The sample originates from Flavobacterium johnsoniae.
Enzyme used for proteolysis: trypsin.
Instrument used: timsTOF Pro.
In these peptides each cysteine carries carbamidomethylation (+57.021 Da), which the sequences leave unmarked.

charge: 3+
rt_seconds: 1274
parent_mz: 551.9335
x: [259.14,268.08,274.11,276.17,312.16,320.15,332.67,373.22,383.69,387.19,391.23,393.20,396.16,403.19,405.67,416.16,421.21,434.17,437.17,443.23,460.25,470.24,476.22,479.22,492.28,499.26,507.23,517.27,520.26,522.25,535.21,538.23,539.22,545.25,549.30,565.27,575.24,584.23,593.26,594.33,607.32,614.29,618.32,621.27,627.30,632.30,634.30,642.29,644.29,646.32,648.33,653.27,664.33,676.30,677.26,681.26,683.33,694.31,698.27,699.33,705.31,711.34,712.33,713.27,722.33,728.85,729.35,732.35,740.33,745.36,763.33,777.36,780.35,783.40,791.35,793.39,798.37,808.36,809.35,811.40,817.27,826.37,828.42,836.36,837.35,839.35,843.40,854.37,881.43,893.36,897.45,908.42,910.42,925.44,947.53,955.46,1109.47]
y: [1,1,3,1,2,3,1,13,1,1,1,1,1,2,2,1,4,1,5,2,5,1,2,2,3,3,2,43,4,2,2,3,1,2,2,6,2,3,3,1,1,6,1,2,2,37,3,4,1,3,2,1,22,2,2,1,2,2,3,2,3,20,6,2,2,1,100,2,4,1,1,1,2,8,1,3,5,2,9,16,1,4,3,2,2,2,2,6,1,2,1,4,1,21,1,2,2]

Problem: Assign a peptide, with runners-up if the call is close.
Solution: VKYTGDFNPDGSPTR
Est. probability: 99%

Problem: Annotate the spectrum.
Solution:
| m/z | ion |
|---|---|
| 259.14 | y5^2 |
| 276.17 | y2 |
| 332.67 | b6^2 |
| 373.22 | y3 |
| 391.23 | b3 |
| 437.17 | YTGD internal |
| 443.23 | y4-NH3 |
| 460.25 | y4 |
| 492.28 | b4 |
| 499.26 | y5-H2O |
| 517.27 | y5 |
| 614.29 | y6-H2O |
| 632.30 | y6 |
| 646.32 | b6-H2O |
| 664.33 | b6 |
| 705.31 | y13-NH3^2 |
| 711.34 | y7-H2O |
| 712.33 | y7-NH3 |
| 729.35 | y7 |
| 783.40 | a7 |
| 793.39 | b7-H2O |
| 811.40 | b7 |
| 826.37 | y8-NH3 |
| 843.40 | y8 |
| 897.45 | a8 |
| 908.42 | b8-NH3 |
| 925.44 | b8 |

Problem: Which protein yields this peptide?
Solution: TonB-linked outer membrane protein, SusC/RagA family (SAMN05444388_11739, A0A1M5VFT2), residues 824 to 838; the same sequence is also encoded elsewhere (other genes: 1).